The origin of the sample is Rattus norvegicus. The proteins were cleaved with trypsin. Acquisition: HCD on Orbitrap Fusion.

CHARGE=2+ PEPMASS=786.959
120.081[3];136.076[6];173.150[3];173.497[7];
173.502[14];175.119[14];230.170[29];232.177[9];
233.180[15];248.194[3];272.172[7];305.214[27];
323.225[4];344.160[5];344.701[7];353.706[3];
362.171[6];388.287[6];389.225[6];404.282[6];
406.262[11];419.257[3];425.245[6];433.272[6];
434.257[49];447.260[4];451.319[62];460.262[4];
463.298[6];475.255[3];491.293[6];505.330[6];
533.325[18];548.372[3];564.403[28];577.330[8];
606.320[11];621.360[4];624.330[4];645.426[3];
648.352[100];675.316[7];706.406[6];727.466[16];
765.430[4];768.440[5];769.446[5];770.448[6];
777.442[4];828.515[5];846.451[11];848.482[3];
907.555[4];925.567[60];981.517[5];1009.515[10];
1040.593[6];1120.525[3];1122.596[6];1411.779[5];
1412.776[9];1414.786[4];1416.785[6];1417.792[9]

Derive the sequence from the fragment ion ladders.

Neutral mass 1571.903 Da (precursor m/z 786.959, 2+).

y-ion series, C-terminus onward, starting at 19.018 (water plus a proton):
y1 451.319: +432.301 = K(+304.21)
y2 564.403: +113.084 = L/I
y3 727.466: +163.063 = Y
y4 828.515: +101.049 = T
y5 925.567: +97.052 = P
y6 1040.593: +115.026 = D
Interval from the last y ion to the full peptide (MH+): 532.32 = a gap that fits D + L/I, or E + V, or M + P, after taking off the terminal +304.21 (order open)

In the b series, reading runs from the N-terminus and begins at a proton (1.007):
b1 434.257: +433.250 = E with the terminal +304.21
b2 533.325: +99.068 = V
b3 648.352: +115.027 = D
b5 846.451: +198.099 = a gap that fits P + T (order open)
b6 1009.515: +163.064 = Y
b7 1122.596: +113.081 = L/I
Going from the last b ion to the whole peptide (MH+ minus water): 432.30 = K(+304.21)

The matched peptide reads (+304.21)-EVDPTYIK(+304.21) and has a calculated mass of 1571.906 Da. These steps cannot tell L from I.

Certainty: 0.99
Peak annotations:
imm. Y: 136.08
tag ion: 305.21
int(PTY-H2O): 344.16
int(PTY): 362.17
a1: 406.26
b1: 434.26
y1: 451.32
int(PTYI): 475.26
a2: 505.33
b2: 533.33
y2: 564.40
b3: 648.35
y3: 727.47
y4: 828.52
b5: 846.45
y5-H2O: 907.56
y5: 925.57
a6: 981.52
b6: 1009.52
y6: 1040.59
b7: 1122.60